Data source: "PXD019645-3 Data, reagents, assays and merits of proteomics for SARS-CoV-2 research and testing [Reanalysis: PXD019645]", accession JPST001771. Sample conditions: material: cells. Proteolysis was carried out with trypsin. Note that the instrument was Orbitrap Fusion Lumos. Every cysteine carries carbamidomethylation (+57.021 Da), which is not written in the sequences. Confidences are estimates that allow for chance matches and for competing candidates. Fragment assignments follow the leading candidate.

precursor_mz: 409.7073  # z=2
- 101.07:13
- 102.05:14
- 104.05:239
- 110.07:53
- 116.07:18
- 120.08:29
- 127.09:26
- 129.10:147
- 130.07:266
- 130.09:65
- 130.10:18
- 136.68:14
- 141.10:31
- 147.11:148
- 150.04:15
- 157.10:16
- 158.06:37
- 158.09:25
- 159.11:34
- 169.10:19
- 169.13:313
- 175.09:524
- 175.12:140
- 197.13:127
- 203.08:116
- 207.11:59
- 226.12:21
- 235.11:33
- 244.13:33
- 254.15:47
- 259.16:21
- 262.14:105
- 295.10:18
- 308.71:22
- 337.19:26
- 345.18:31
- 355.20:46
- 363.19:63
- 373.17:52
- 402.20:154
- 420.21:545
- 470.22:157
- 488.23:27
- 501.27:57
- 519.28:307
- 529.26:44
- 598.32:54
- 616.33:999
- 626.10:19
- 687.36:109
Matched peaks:
147.11: y1+
262.14: y2+
363.19: y3+
420.21: y4+
519.28: y5+
616.33: y6+
687.36: y7+
203.08: b2+
129.10: y1-H2O+
130.09: y1-NH3+
244.13: y2-H2O+
345.18: y3-H2O+
402.20: y4-H2O+
501.27: y5-H2O+
598.32: y6-H2O+
175.09: a2+
141.10: internal AP-CO
157.10: internal VG
169.10: internal AP
169.13: internal PV-CO
197.13: internal PV
254.15: internal PVG
355.20: internal PVGT
373.17: internal VGTD
470.22: internal PVGTD
104.05: immonium M
Leading candidate: MAPVGTDK
Certainty: very high, 99%
Modified residues: none | Molecular formula: C34H59N9O12S | Monoisotopic mass: 817.4004 Da | Mass error: -0.4 ppm | Share of listed intensity explained: 82% | Bond coverage: 7 of 7 | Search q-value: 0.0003 | Observed mass: 817.400 Da | Stretches of unproven order: none